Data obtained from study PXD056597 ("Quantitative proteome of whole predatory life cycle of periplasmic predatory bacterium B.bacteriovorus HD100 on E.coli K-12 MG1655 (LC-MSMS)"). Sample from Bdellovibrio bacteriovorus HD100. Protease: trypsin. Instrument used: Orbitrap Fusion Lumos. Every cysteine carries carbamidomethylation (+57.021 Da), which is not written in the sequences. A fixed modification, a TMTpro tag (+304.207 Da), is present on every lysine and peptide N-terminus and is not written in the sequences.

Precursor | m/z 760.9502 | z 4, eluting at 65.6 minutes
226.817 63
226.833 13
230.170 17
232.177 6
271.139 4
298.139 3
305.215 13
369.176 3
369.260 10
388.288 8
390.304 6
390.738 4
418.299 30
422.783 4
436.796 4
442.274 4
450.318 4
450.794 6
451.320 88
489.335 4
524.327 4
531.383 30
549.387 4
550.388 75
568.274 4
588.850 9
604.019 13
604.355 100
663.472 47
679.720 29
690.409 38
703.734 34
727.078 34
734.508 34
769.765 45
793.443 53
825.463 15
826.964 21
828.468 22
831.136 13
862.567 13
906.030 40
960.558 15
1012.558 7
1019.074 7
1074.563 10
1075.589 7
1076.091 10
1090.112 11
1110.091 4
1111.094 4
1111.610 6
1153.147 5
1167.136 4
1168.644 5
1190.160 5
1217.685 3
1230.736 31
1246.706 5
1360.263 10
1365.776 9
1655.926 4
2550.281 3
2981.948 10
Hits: {"KYFESKDPEAAQALVK": "99%"}
Precursor mass error: -1.1 ppm
Bond coverage: 11 of 15
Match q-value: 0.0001
Protein match: RNA polymerase sigma factor (rp32, Q6MI57)
Protein positions: 127-142
Protein's organism: Bdellovibrio bacteriovorus
Neutral mass: 3039.772 Da
Order not shown by the fragments: S5-D7, P8-E9
Peak identities: b7^3+ at 604.355; y1 at 451.320; y2 at 550.388; b13^3+ at 793.443; y3 at 663.472; b12^3+ at 769.765; b7^2+ at 906.030; y4 at 734.508; b11^3+ at 727.078; y9 at 1230.736; b9^3+ at 679.720; y5 at 862.567; b14^3+ at 831.136; cleaved tag at 305.215; b11^2+ at 1090.112; b1^2+ at 369.260; b4^2+ at 588.850; b9^2+ at 1019.074; b2^2+ at 450.794; b5-17 at 1246.706; b3^2+ at 524.327; int. AAQ at 271.139; int. PEAAQA at 568.274; int. PEA at 298.139; int. PEAA at 369.176